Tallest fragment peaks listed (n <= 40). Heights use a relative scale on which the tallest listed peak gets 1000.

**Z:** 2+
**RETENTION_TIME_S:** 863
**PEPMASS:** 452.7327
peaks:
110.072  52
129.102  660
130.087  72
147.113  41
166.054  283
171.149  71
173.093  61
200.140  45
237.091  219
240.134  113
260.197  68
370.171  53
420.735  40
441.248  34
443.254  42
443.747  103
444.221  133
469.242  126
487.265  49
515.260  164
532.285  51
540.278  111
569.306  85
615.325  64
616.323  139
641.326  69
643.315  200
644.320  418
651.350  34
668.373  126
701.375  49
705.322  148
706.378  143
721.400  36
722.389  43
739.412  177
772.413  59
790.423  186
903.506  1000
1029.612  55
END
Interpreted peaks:
166.054: y1 +M(ox)
237.091: y2 +A
705.322: y7
200.140: b2 +KA
569.306: b6
668.373: b7 +V
739.412: b8 +A
173.093: y2-CH4SO
641.326: y7-CH4SO
651.350: b7-NH3
721.400: b8-H2O
722.389: b8-NH3
420.735: precursor-CH4SO++
444.221: precursor-NH3++
370.171: internal PGTN
469.242: internal PGTNV
540.278: internal PGTNVA
Top hit: KAPGTNVAM(ox) (0.99)
PTMs: oxidation on M9
Formula: C37H65N11O13S
Calculated monoisotopic mass: 903.4484 Da
Precursor mass error: +2.7 ppm
Matched intensity: 32%
Backbone bonds with an ion: 4 of 8
Neutral mass: 903.451 Da

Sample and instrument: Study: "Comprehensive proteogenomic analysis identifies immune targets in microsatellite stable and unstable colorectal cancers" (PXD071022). Sample organism: Homo sapiens. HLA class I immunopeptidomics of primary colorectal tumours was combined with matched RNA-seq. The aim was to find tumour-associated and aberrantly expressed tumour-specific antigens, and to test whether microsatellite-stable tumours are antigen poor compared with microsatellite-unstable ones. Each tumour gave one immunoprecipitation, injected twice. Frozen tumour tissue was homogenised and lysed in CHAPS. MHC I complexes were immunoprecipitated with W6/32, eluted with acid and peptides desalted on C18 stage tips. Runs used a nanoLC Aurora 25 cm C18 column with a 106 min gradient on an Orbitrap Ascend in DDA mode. Sample conditions: material: primary tumor tissue (colon); clinical group: colorectal adenocarcinoma; extract: HLA class I peptides (W6/32 immunoprecipitation). No enzymatic digestion preceded the measurement of these peptides. The spectra were recorded on Orbitrap Ascend.